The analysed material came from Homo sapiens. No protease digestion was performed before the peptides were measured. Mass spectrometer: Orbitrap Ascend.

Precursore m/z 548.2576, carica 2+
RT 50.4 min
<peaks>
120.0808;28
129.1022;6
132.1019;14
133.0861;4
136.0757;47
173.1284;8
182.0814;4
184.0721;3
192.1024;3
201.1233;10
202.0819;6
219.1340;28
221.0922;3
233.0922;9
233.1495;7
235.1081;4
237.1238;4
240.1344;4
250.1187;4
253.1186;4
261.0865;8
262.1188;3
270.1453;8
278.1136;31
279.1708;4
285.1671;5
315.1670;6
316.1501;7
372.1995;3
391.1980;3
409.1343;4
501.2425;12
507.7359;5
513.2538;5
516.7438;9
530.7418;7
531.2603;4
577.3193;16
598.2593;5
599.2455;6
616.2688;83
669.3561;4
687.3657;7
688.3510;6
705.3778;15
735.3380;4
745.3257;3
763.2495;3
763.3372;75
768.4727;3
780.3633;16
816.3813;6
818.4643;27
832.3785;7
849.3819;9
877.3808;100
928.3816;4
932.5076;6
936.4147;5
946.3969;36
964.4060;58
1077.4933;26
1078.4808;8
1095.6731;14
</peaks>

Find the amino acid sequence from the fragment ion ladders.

Converting the precursor at m/z 548.2576 (2+) to neutral mass gives 1094.501 Da.

With a proton (1.007) as the starting point, the b ladder from the N-terminus reads:
b2 285.1671: +284.1598 = perhaps Q + R (order unknown)
b3 372.1995: +87.0324 = S
b4 501.2425: +129.0430 = E
b5 616.2688: +115.0263 = D
b6 763.3372: +147.0684 = F
b7 877.3808: +114.0436 = N
b8 964.4060: +87.0252 = S
Between the last b ion and the whole peptide (MH+ - H2O): 113.09 = L/I

These singly charged ions give only part of the sequence: [gap 284.1598]SEDFNSL. I and L are not distinguished.

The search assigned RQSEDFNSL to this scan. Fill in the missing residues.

RQ weighs 284.160, for the gap of 284.1598.
Its calculated mass is 1094.499 Da, and the precursor gives 1094.501.

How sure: 0.99
Peak labels: 132.1019 [y1 +L], 219.1340 [y2 +S], 285.1671 [b2 +RQ], 372.1995 [b3 +S], 501.2425 [b4 +E], 616.2688 [b5 +D], 763.3372 [b6 +F], 877.3808 [b7 +N], 964.4060 [b8 +S], 201.1233 [y2-H2O], 315.1670 [y3-H2O], 316.1501 [y3-NH3], 598.2593 [b5-H2O], 599.2455 [b5-NH3], 745.3257 [b6-H2O], 946.3969 [b8-H2O], 735.3380 [a6], 849.3819 [a7], 936.4147 [a8], 184.0721 [int NS-H2O], 202.0819 [int NS], 262.1188 [int FN], 120.0808 [F immonium]
Likely interfering peptide: YNIQKESTL/2 at m/z 548.29, with 233.1495 [y2], 278.1136 [b2], 391.1980 [b3], 577.3193 [y5], 705.3778 [y6], 818.4643 [y7], 932.5076 [y8]